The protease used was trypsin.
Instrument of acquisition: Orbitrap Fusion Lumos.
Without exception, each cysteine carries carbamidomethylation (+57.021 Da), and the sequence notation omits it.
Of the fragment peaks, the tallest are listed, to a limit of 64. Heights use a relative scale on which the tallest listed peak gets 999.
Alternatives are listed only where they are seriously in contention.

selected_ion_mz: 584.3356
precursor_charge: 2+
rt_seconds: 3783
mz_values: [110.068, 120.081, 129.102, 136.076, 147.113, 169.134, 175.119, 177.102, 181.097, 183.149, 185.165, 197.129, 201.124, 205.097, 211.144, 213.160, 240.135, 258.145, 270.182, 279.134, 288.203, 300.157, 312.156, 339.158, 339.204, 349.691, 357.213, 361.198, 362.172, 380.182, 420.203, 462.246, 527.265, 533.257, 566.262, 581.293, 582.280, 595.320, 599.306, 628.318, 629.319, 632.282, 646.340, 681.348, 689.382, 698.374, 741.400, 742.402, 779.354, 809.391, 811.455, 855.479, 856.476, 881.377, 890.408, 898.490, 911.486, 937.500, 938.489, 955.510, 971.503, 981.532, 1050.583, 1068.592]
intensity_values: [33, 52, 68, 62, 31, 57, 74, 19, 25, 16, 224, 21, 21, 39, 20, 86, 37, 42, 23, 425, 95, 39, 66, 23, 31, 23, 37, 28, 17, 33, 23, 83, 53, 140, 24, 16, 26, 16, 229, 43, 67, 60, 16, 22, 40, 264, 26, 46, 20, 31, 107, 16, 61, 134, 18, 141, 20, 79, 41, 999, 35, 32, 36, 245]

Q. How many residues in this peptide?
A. Its length is 10 residues.

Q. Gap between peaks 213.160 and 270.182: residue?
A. Gap of 57.022 observed, consistent with residue mass 57.021 for glycine (G).

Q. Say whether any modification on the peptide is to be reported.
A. No reportable modification.

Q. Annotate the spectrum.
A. 175.119 is y(1)+, 185.165 is a(2)+, 201.124 is internal SI, 213.160 is b(2)+, 240.135 is internal LGS-H2O, 258.145 is internal LGS, 270.182 is b(3)+, 339.204 is b(4)-H2O+, 349.691 is y(5)++, 357.213 is b(4)+, 361.198 is y(2)+, 462.246 is y(3)+, 581.293 is y(4)-H2O+, 582.280 is y(4)-NH3+, 599.306 is y(4)+, 681.348 is y(5)-NH3+, 698.374 is y(5)+, 811.455 is y(6)+, 898.490 is y(7)+, 937.500 is y(8)-H2O+, 938.489 is y(8)-NH3+, 955.510 is y(8)+, 1050.583 is y(9)-H2O+, 1068.592 is y(9)+

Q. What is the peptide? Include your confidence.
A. {"VLGSIVHTWR": "very high"}

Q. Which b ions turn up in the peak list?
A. b2, b3 and b4.

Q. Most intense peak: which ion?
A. The identity of the m/z 955.510 peak is y(8)+: the last 8 residues (GSIVHTWR), charge 1+.